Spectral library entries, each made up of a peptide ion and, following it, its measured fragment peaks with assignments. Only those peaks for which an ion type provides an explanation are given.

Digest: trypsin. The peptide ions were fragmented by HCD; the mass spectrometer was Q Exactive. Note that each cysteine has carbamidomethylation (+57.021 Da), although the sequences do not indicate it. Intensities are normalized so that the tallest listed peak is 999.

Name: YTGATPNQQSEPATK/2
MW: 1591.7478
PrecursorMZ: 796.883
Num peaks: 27
129.102 109 y1-H2O
136.076 138 immonium Y
230.113 126 internal-TGA
237.122 152 a2
248.160 80 y2
265.118 135 b2
304.130 131 b3-H2O
313.149 111 internal-TPN
322.141 110 b3
331.163 69 internal-TGAT
365.182 114 a4
393.178 90 b4
416.250 397 y4
466.231 87 a5
476.212 188 b5-H2O
494.226 126 b5
550.272 268 y10^2+
600.796 147 y11^2+
632.327 90 y6
655.824 85 y13-H2O^2+
684.297 81 internal-PNQQSE
787.870 91 parent-H2O^2+
788.367 104 parent-NH3^2+
1002.491 70 y9
1099.536 999 y10
1200.584 254 y11
1328.642 121 y13
ID confidence: 99%

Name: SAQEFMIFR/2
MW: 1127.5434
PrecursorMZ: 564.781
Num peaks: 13
84.045 79 immonium E-H2O
86.097 999 immonium L/I
101.071 112 immonium Q
102.055 54 immonium E
120.081 108 immonium F
131.082 103 a2
159.076 85 b2
175.119 81 y1
322.187 57 y2
435.271 49 y3
476.739 69 y7-H2O^2+
713.379 92 y5
842.420 90 y6
ID confidence: 99%